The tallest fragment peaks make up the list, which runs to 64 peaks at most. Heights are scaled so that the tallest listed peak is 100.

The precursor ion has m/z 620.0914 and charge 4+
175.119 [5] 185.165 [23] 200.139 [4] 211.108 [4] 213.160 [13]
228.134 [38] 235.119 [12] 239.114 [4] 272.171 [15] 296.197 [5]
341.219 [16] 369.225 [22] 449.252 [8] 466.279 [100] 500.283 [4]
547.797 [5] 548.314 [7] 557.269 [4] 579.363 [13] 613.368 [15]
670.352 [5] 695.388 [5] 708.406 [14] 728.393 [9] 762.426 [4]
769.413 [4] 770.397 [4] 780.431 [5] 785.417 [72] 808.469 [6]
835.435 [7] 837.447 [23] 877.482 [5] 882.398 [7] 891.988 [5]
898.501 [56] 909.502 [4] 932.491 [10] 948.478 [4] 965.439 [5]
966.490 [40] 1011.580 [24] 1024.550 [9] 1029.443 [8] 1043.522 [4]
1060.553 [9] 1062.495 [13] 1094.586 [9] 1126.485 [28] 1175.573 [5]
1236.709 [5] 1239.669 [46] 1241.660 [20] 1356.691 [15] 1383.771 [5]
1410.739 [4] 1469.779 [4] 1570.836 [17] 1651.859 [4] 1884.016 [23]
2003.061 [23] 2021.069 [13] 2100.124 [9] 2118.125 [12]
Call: VLFPHTLVTLDFKEEELPPPR (99%)
Matched intensity: 50%; Backbone bonds with an ion: 18 of 20; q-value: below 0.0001; Precursor neutral mass: 2476.336 Da
Identified fragments:
175.119 y1
185.165 a2
213.160 b2
235.119 int(PH)
239.114 int(HT)
272.171 y2
369.225 y3
449.252 y4-17
466.279 y4
547.797 y9^2
579.363 y5
695.388 b6
708.406 y6
808.469 b7
837.447 y7
891.988 y15^2
948.478 y8-18
966.490 y8
1094.586 y9
1236.709 b11
1241.660 y10
1356.691 y11
1383.771 b12
1469.779 y12
1651.859 y14-18
1884.016 y16
2003.061 y17-18
2021.069 y17
2100.124 y18-18
2118.125 y18

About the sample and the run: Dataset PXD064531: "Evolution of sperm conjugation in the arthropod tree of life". The sample: organism: Cuerna striata; material: spermatostyles (pooled from several males); extract: SDS-PAGE gel slice, in-gel tryptic digest; fraction: gel slice 2. Digestion of the proteins employed trypsin. Spectra from Orbitrap Fusion Lumos.